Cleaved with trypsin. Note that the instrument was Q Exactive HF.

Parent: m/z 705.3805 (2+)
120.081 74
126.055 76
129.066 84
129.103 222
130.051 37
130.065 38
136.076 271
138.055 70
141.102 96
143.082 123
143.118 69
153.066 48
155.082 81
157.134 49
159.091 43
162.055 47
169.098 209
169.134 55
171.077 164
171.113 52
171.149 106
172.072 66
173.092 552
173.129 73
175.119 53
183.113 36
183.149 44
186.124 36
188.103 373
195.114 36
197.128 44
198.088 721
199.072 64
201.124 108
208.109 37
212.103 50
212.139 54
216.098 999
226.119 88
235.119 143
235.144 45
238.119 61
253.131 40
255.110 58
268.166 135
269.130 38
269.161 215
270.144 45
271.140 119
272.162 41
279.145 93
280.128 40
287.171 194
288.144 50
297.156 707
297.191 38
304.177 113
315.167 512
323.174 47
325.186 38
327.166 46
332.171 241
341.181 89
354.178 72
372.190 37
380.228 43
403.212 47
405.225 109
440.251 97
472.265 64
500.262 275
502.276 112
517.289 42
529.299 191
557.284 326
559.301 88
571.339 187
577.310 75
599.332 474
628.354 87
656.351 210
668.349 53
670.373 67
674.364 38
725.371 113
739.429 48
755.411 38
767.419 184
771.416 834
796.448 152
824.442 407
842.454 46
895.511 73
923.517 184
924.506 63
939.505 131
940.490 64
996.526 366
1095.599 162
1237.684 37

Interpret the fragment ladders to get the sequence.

Since the precursor at m/z 705.3805 has charge 2+, its neutral mass is 1408.746 Da.

The y series is read from the C-terminus and starts from water plus a proton (19.018):
y2 173.092: +154.074 = perhaps G + P (order unknown)
y3 272.162: +99.070 = V
y5 440.251: +168.089 = perhaps A + P (order unknown)
y6 577.310: +137.059 = H
y7 674.364: +97.054 = P
y8 771.416: +97.052 = P
y9 842.454: +71.038 = A
y10 939.505: +97.051 = P
y11 996.526: +57.021 = G
y12 1095.599: +99.073 = V
Gap from the last y ion to MH+: 314.15 = perhaps K + W, or Q + W (order unknown)

The b ladder begins at 1.007 (a proton) and is read from the N-terminus:
b2 216.098: +215.091 = perhaps N + T, or Q + S (order unknown)
b3 315.167: +99.069 = V

These steps get as far as [215.091 Da]VVGPAPPH[168.089 Da]V[154.074 Da], leaving the gaps open.

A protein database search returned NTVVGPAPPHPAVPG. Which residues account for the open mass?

215.091 = NT (calculated 215.091)
168.089 = PA (calculated 168.090)
154.074 = PG (calculated 154.074)
Peptide mass: 1408.746 Da (calculated).

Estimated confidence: 0.99
Annotation: int PA-CO = 141.102, int AV-CO = 143.118, y2-H2O = 155.082, int PA = 169.098, int VP-CO = 169.134, int AV = 171.113, y2 = 173.092, int TV-CO = 173.129, int TV-H2O = 183.113, a2 = 188.103, int PP = 195.114, int VP = 197.128, b2-H2O = 198.088, b2-NH3 = 199.072, int TV = 201.124, b2 = 216.098, int GPA = 226.119, int PH = 235.119, int PAV = 268.166, y3 = 272.162, a3 = 287.171, b3-H2O = 297.156, b3 = 315.167, int GPAP = 323.174, y4-H2O = 325.186, int PPH = 332.171, int APPH = 403.212, int HPAV = 405.225, y5 = 440.251, int PAPPH = 500.262, int PHPAV = 502.276, y6 = 577.310, int PPHPAV = 599.332, y7 = 674.364, y8 = 771.416, y9 = 842.454, y10 = 939.505, y11 = 996.526, y12 = 1095.599